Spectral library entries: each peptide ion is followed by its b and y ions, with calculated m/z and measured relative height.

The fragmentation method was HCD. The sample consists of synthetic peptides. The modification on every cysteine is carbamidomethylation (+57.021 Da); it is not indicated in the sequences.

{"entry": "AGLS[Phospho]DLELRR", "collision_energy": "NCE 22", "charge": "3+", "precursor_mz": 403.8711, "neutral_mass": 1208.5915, "moz": [129.07,175.12,222.66,242.15,287.18,331.22,343.72,401.23,444.30,484.73,524.18,541.27,569.78], "ab": [18.0,4.0,19.0,5.0,3.0,1.0,26.0,19.0,2.0,51.0,2.0,7.0,100.0], "assignment": ["b2","y1","y3 2+","b3","y4 2+","y2","y5 2+","y6 2+","y3","y7 2+","b5","y8 2+","y9 2+"]}

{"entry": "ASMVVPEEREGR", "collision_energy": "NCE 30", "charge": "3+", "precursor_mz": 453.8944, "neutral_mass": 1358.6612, "moz": [159.08,175.12,181.10,232.14,259.15,290.12,323.67,361.18,388.19,389.19,436.71,486.25,517.28,535.78,601.30,644.82,646.33,775.37,872.42,971.49], "ab": [10.0,3.0,1.0,10.0,3.0,3.0,14.0,3.0,2.0,3.0,93.0,87.0,2.0,100.0,63.0,24.0,2.0,1.0,14.0,2.0], "assignment": ["b2","y1","y3 2+","y2","y4 2+","b3","y5 2+","y3","y6 2+","b4","y7 2+","y8 2+","y4","y9 2+","y10 2+","y11 2+","y5","y6","y7","y8"]}

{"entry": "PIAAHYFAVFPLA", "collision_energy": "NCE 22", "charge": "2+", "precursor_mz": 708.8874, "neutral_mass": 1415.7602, "moz": [203.14,211.14,282.18,300.19,436.23,447.26,485.76,490.28,559.30,607.82,617.37,653.34,664.36,800.41,871.45,970.51,1117.58], "ab": [2.0,16.0,2.0,100.0,2.0,32.0,5.0,1.0,18.0,28.0,1.0,2.0,10.0,3.0,5.0,29.0,63.0], "assignment": ["y2","b2","b3","y3","b8 2+","y4","b9 2+","b5","b10 2+","b11 2+","y6","b6","b12 2+","b7","b8","b9","b10"]}

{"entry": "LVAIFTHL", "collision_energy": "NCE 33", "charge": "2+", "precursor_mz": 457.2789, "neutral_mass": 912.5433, "moz": [132.10,213.16,269.16,284.20,370.21,517.28,630.36,701.40,800.47], "ab": [14.0,100.0,36.0,6.0,17.0,14.0,4.0,31.0,5.0], "assignment": ["y1","b2","y2","b3","y3","y4","y5","y6","y7"]}

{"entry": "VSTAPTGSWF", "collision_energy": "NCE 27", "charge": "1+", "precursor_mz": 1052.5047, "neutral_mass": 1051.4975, "moz": [288.16,352.17,359.19,496.22,557.29,597.27,614.31,694.32,701.35,765.36,866.40,887.43], "ab": [2.0,3.0,4.0,1.0,2.0,2.0,3.0,100.0,6.0,12.0,2.0,3.0], "assignment": ["b3","y2","b4","y4","b6","y5","b7","y6","b8","y7","y8","b9"]}

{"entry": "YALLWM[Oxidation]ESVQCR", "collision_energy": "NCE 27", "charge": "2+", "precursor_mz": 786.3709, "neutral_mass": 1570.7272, "moz": [175.12,235.11,335.15,348.19,461.28,463.21,556.24,562.28,612.78,647.36,649.31,669.32,704.84,778.35,794.39,923.43,925.39,1010.47,1109.53,1111.47,1224.55,1237.59,1337.63,1408.67], "ab": [5.0,56.0,14.0,80.0,15.0,22.0,30.0,12.0,15.0,8.0,25.0,20.0,3.0,41.0,4.0,3.0,65.0,1.0,1.0,100.0,34.0,2.0,7.0,1.0], "assignment": ["y1","b2","y2","b3","b4","y3","y8 2+","y4","y9 2+","b5","y5","y10 2+","y11 2+","y6","b6","b7","y7","b8","b9","y8","y9","b10","y10","y11"]}

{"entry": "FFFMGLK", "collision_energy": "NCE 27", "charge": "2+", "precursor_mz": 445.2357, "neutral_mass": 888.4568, "moz": [147.11,260.20,295.14,317.22,371.70,442.21,448.26,595.33,742.40], "ab": [5.0,3.0,16.0,14.0,2.0,2.0,14.0,100.0,46.0], "assignment": ["y1","y2","b2","y3","y6 2+","b3","y4","y5","y6"]}

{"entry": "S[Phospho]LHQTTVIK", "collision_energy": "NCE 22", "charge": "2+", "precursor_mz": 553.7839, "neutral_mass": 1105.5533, "moz": [147.11,260.20,359.27,413.74,418.15,460.31,470.28,546.21,561.36,647.25,689.42,748.30,826.48,847.37,960.46], "ab": [43.0,23.0,4.0,100.0,22.0,5.0,43.0,10.0,18.0,4.0,56.0,4.0,9.0,19.0,23.0], "assignment": ["y1","y2","y3","y7 2+","b3","y4","y8 2+","b4","y5","b5","y6","b6","y7","b7","b8"]}

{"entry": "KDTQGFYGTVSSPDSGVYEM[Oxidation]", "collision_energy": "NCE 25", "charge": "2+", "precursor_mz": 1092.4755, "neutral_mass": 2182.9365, "moz": [166.05,244.13,295.10,345.18,458.16,473.24,530.26,557.23,614.25,677.33,701.28,814.37,816.31,840.39,863.90,897.41,913.36,945.43,998.46,1000.39,1009.95,1087.42,1097.53,1184.56,1186.49,1271.59,1287.54,1344.56,1483.67,1507.63], "ab": [37.7,3.9,44.2,2.6,100.0,5.2,3.9,7.8,9.1,26.0,11.7,7.8,1.3,33.8,14.3,9.1,93.5,7.8,22.1,26.0,15.6,33.8,55.9,26.0,7.8,37.7,1.3,6.5,2.6,2.6], "assignment": ["y1","b2","y2","b3","y3","b4","b5","y4","y5","b6","y6","b16 2+","y7","b7","b17 2+","b8","y8","b18 2+","b9","y9","b19 2+","y10","b10","b11","y11","b12","y12","y13","b14","y14"]}

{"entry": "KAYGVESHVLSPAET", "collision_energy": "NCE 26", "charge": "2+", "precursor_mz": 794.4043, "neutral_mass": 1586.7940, "moz": [200.14,363.20,417.20,436.72,504.23,519.29,542.79,586.31,634.84,648.34,670.35,734.88,735.37,872.43,971.49,1084.58,1171.61,1388.67], "ab": [9.5,4.8,95.2,9.5,38.1,4.8,9.5,28.6,9.5,9.5,42.8,100.0,61.9,14.3,28.6,42.8,57.1,4.8], "assignment": ["b2","b3","y4","b8 2+","y5","b5","b10 2+","b11 2+","b12 2+","b6","b13 2+","b14 2+","b7","b8","b9","b10","b11","y13"]}

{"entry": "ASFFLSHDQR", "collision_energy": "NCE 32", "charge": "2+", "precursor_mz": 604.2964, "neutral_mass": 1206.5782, "moz": [159.08,175.12,303.18,306.14,321.65,378.19,418.20,451.73,453.21,525.26,555.26,566.30,568.78,642.30,755.38,902.45,905.42,1033.47,1049.52,1136.55], "ab": [6.0,10.0,94.0,19.0,7.0,13.0,9.0,29.0,14.0,23.0,25.0,3.0,13.0,100.0,72.0,48.0,16.0,1.0,10.0,2.0], "assignment": ["b2","y1","y2","b3","y5 2+","y6 2+","y3","y7 2+","b4","y8 2+","y4","b5","y9 2+","y5","y6","y7","b8","b9","y8","y9"]}

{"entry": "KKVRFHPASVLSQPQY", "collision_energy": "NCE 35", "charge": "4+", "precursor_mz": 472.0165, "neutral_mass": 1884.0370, "moz": [129.10,182.08,257.20,298.52,310.14,322.20,351.21,384.23,398.75,407.19,421.93,447.28,450.94,482.80,526.31,575.85,632.39,675.90,739.93,796.49,964.58], "ab": [27.0,71.0,1.0,1.0,5.0,2.0,6.0,2.0,17.0,35.0,3.0,4.0,11.0,27.0,62.0,100.0,42.0,17.0,11.0,15.0,1.0], "assignment": ["b2 2+","y1","b2","b7 3+","y2","b8 3+","b9 3+","b10 3+","b6 2+","y3","b11 3+","b7 2+","b12 3+","b8 2+","b9 2+","b10 2+","b11 2+","b12 2+","b13 2+","b6","b8"]}

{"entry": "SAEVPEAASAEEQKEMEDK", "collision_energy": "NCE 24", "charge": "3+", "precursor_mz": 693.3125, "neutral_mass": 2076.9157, "moz": [159.08,262.14,288.12,387.19,733.33,797.85,846.38,895.91,960.43], "ab": [11.0,1.0,30.0,10.0,2.0,2.0,100.0,11.0,11.0], "assignment": ["b2","y2","b3","b4","y13 2+","y14 2+","y15 2+","y16 2+","y17 2+"]}

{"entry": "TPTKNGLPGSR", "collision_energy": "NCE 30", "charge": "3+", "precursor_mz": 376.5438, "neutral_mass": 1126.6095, "moz": [175.12,199.11,208.62,262.15,300.16,319.17,414.74,416.23,465.26,477.26,513.79,586.33,599.31,700.37,828.47], "ab": [8.0,7.0,32.0,3.0,1.0,22.0,2.0,100.0,1.0,1.0,2.0,4.0,6.0,8.0,1.0], "assignment": ["y1","b2","y4 2+","y2","b6 2+","y3","y8 2+","y4","y9 2+","b10 2+","y10 2+","y6","b6","y7","y8"]}